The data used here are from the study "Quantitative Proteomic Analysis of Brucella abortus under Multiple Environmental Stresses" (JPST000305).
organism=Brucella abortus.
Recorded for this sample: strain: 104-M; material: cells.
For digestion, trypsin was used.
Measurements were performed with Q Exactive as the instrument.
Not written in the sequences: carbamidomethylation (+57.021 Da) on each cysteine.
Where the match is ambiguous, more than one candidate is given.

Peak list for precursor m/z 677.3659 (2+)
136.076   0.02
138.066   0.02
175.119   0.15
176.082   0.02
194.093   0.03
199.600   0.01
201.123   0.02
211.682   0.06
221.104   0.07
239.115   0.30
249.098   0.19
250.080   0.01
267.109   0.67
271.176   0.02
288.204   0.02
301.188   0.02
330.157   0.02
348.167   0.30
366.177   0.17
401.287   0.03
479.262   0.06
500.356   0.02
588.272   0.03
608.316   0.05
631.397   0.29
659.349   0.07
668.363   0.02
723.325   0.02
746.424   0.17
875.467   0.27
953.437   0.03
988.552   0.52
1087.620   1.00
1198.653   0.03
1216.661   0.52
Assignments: 175.119: y(1) | 239.115: a(2) | 249.098: b(2)-H2O | 267.109: b(2) | 271.176: y(2)-NH3 | 288.204: y(2) | 348.167: b(3)-H2O | 366.177: b(3) | 401.287: y(3) | 479.262: b(4) | 500.356: y(4) | 631.397: y(5) | 668.363: precursor-H2O++ | 723.325: b(6) | 746.424: y(6) | 875.467: y(7) | 953.437: b(8) | 988.552: y(8) | 1087.620: y(9) | 1198.653: y(10)-H2O | 1216.661: y(10)
Leading candidate: HEVIEDMVILR [99%]
PTMs: none; Monoisotopic mass: 1352.7122 Da; Precursor error: +3.7 ppm; Share of listed intensity explained: 92%; Source protein: Protein translocase subunit SecA (secA, Q57AV4); Protein positions: 677-687; Observed mass: 1352.717 Da; Order not fixed by the main ion series: none